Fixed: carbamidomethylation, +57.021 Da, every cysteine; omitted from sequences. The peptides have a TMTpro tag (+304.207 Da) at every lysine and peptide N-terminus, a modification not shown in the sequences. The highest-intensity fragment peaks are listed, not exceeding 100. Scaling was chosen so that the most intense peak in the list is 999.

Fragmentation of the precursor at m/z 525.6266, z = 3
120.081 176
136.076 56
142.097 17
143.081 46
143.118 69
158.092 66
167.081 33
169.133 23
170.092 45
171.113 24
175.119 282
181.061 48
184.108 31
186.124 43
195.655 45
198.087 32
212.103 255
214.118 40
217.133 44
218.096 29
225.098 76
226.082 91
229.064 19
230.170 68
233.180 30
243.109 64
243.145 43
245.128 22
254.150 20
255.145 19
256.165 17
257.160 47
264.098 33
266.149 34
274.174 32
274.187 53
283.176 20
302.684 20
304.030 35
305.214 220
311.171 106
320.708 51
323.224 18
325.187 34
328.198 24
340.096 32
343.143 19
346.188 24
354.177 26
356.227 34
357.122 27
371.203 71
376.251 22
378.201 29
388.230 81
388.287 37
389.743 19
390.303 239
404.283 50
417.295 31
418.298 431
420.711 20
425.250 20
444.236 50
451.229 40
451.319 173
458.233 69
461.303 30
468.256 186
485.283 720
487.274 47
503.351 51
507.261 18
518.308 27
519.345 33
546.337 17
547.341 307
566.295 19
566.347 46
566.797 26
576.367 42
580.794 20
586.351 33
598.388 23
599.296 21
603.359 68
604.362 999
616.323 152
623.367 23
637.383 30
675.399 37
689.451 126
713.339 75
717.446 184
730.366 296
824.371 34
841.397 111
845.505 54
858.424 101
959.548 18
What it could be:
#1 IEGIQNMPNVR: confident
Modified residues: only the fixed ones
Molecular formula: C61[13C]7H116N18[15N]2O20S
Theoretical neutral mass: 1573.8571 Da
Cleavages seen: 10 of 10
Protein match: Sarcosine dehydrogenase, mitochondrial (Sardh, Q64380)
Protein positions: 302-312
Protein's organism: Rattus norvegicus
Fragment ions:
143.118,internal-GI-CO
158.092,y1-NH3+
171.113,internal-GI
175.119,y1+
184.108,internal-PN-CO
186.124,internal-NV-CO
212.103,internal-PN
214.118,internal-NV
243.109,internal-QN
243.145,y4++
257.160,y2-NH3+
274.187,y2+
305.214,tag ion
311.171,internal-PNV
343.143,internal-NMP
371.203,y3-NH3+
388.230,y3+
390.303,a1+
418.298,b1+
468.256,y4-NH3+
485.283,y4+
519.345,a2+
547.341,b2+
576.367,a3+
586.351,b3-H2O+
599.296,y5-NH3+
604.362,b3+
616.323,y5+
689.451,a4+
713.339,y6-NH3+
717.446,b4+
730.366,y6+
841.397,y7-NH3+
845.505,b5+
858.424,y7+
959.548,b6+

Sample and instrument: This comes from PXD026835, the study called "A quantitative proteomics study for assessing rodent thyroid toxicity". Species: Rattus norvegicus. Sample conditions: strain: Wistar (RjHan:WI), male; material: liver; fraction: 2. The sample was digested using trypsin. Tandem mass spectra were obtained on Q Exactive HF by means of HCD fragmentation.